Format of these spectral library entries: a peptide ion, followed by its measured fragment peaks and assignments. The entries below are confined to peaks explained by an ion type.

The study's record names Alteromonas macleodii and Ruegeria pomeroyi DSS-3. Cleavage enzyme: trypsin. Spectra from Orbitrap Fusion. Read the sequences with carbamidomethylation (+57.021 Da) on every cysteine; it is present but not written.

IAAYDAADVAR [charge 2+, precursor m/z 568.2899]
185.128=999 "b2"
951.451=875 "y9"
717.350=841 "y7"
602.324=677 "y6"
157.133=550 "a2"
880.414=530 "y8"
1022.488=424 "y10"
345.224=412 "y3"
256.165=301 "b3"
207.112=276 "internal AY-CO"
531.287=237 "y5"
175.119=198 "y1"
460.250=137 "y4"
350.134=130 "internal AYD"
279.097=104 "internal YD"
235.107=85 "internal AY"
258.108=69 "internal DAA"
246.156=64 "y2"
421.169=61 "internal AAYD"
373.134=52 "internal DAAD"
229.130=42 "y2-NH3"
187.071=41 "internal DA"
158.092=39 "y1-NH3"
251.101=32 "internal YD-CO"
443.223=28 "y4-NH3"
700.326=28 "y7-NH3"
357.178=25 "internal AADV"
306.144=24 "internal AAY"
286.140=22 "internal ADV"
159.076=19 "internal DA-CO"
699.339=18 "y7-H2O"
328.197=16 "y3-NH3"
933.436=16 "y9-H2O"
585.302=14 "y6-NH3"
171.112=13 "internal VA"
ID confidence: 99%

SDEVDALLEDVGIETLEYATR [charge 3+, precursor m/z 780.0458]
982.480=999 "y8"
853.441=941 "y7"
639.309=865 "y5"
1152.590=840 "y10"
510.266=788 "y4"
203.067=551 "b2"
332.108=546 "b3"
752.401=479 "y6"
175.119=403 "y1"
243.134=331 "internal LE"
300.156=308 "internal DAL"
617.239=292 "b6"
964.470=273 "y8-H2O"
730.323=268 "b7"
201.124=265 "internal EV-CO"
245.077=263 "internal DE"
215.103=259 "internal VD"
276.167=172 "y2"
171.113=167 "internal GI"
187.071=153 "internal DA"
347.203=146 "y3"
358.160=134 "internal LED"
215.139=127 "internal TL"
272.124=121 "internal DVG"
185.128=121 "internal AL"
1095.573=121 "y9"
326.134=119 "internal DEV-H2O"
1366.685=118 "y12"
157.133=112 "internal AL-CO"
187.108=111 "internal VD-CO"
229.119=106 "internal EV"
175.072=100 "a2"
187.144=98 "internal TL-CO"
197.128=92 "internal TL-H2O"
199.181=85 "internal LL-CO"
344.143=83 "internal DEV"
286.141=76 "internal VDA"
227.068=69 "internal DE-H2O"
227.176=69 "internal LL"
ID confidence: 99%

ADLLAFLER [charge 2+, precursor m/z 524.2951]
635.349=999 "y5"
748.433=473 "y6"
564.313=382 "y4"
300.155=326 "b3"
175.119=238 "y1"
187.071=140 "b2"
199.180=121 "internal LL-CO"
861.515=120 "y7"
417.243=96 "y3"
272.159=74 "a3"
159.076=66 "a2"
227.175=61 "internal LL"
201.123=58 "internal DL-CO"
287.135=52 "y2-NH3"
304.161=51 "y2"
332.195=51 "internal LAF"
219.112=50 "internal AF"
400.218=49 "y3-NH3"
547.284=37 "y4-NH3"
413.238=36 "b4"
229.118=36 "internal DL"
185.128=34 "internal LA"
976.538=32 "y8"
385.246=32 "a4"
243.133=31 "internal LE"
233.165=28 "internal FL-CO"
342.203=27 "internal DLL"
158.092=26 "y1-NH3"
191.117=26 "internal AF-CO"
157.133=23 "internal LA-CO"
261.159=22 "internal FL"
618.323=20 "y5-NH3"
731.409=17 "y6-NH3"
298.212=16 "internal LLA"
215.139=15 "internal LE-CO"
282.145=15 "b3-H2O"
617.338=12 "y5-H2O"
390.203=12 "internal FLE"
ID confidence: 99%

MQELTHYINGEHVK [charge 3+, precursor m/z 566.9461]
720.360=999 "y12++"
959.493=826 "y8"
796.430=735 "y7"
683.345=732 "y6"
775.884=592 "y13-NH3++"
246.181=575 "y2"
260.106=570 "b2"
548.779=566 "y9++"
402.179=540 "internal THY"
383.239=403 "y3"
243.079=375 "b2-NH3"
599.302=338 "y10++"
1096.549=325 "y9"
711.359=271 "y12-H2O++"
569.307=263 "y5"
775.389=254 "y13-H2O++"
655.849=175 "y11++"
ID confidence: 99%

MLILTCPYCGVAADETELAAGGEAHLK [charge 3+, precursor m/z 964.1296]
245.131=999 "b2"
217.137=558 "a2"
358.215=525 "b3"
782.414=512 "y8"
853.452=469 "y9"
1582.771=392 "y16"
711.378=385 "y7"
228.134=326 "internal GVA"
1080.009=297 "y21++"
1511.730=279 "y15"
421.153=261 "internal CPY"
1440.689=235 "y14"
577.244=220 "internal PYCGV"
966.540=206 "y10"
1325.668=166 "y13"
468.293=148 "y4"
1196.629=138 "y12"
227.176=126 "internal LI"
648.280=123 "internal PYCGVA"
317.128=118 "internal CGV"
397.256=110 "y3"
1738.859=108 "y18"
199.181=101 "internal LI-CO"
233.128=95 "internal PY-CO"
478.176=92 "internal PYCG"
1898.898=89 "y19"
231.098=82 "internal ET"
262.086=81 "internal TC"
261.124=81 "internal PY"
213.087=53 "internal ET-H2O"
554.333=51 "b5-H2O"
ID confidence: 98%

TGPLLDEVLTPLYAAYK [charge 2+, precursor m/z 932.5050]
825.449=999 "b8"
341.219=777 "a4"
1382.717=769 "y12"
256.129=729 "b3"
926.499=679 "y8"
1039.584=613 "b10"
369.215=396 "b4"
452.253=387 "y4"
1496.798=337 "y13 M+1"
1495.799=307 "y13"
351.203=262 "b4-H2O"
482.298=256 "b5"
454.305=254 "a5"
439.258=253 "internal PLLD"
615.314=235 "y5"
310.177=232 "y2"
597.328=213 "b6"
516.282=208 "internal PLYAA"
1267.682=194 "y11"
381.213=191 "y3"
268.165=189 "internal GPL"
579.314=172 "b6-H2O"
445.244=162 "internal PLYA"
238.118=147 "b3-H2O"
374.207=145 "internal PLY"
ID confidence: 99%